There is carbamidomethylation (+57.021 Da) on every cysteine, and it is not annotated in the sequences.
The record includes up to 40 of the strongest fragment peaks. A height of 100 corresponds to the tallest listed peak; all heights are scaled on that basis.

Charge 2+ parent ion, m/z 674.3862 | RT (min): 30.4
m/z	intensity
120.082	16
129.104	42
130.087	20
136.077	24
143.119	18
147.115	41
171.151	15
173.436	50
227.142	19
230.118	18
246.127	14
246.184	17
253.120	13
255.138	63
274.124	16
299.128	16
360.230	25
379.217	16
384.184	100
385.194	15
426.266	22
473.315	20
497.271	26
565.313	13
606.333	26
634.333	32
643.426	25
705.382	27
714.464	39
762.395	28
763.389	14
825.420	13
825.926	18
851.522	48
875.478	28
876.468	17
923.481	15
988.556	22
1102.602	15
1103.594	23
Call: [Delta:H(2)C(2)]-LDELHAGILNVK
Certainty: 0.90
Monoisotopic mass: 1346.7558 Da; Error: +1.5 ppm; Bonds covered: 10 of 11; Source protein: DegT/DnrJ/EryC1/StrS aminotransferase family protein (degT, D5RFH1); Location: 268-279; Protein's organism: Fusobacterium nucleatum; Residues whose order the peaks leave open: L1-D2
Fragment matches:
mz,ion
147.12,y1
246.18,y2
360.23,y3
473.32,y4
643.43,y6
714.46,y7
851.52,y8
426.27,y8^2+
255.14,b2
384.18,b3
497.27,b4
634.33,b5
762.40,b7
875.48,b8
988.56,b9
1102.60,b10
129.10,y1-18
130.09,y1-17
227.14,a2
606.33,a5
379.22,LHAG internal

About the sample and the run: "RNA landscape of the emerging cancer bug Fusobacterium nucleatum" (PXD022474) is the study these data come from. The sample is from Fusobacterium nucleatum subsp. nucleatum ATCC 23726. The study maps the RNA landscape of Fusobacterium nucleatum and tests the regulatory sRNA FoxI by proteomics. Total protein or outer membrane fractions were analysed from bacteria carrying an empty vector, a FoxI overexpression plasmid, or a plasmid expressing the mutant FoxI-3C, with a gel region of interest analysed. Sample details: strain: ATCC 23726. The peptides result from digestion with trypsin. MS instrument: Orbitrap Fusion | fragmentation: HCD.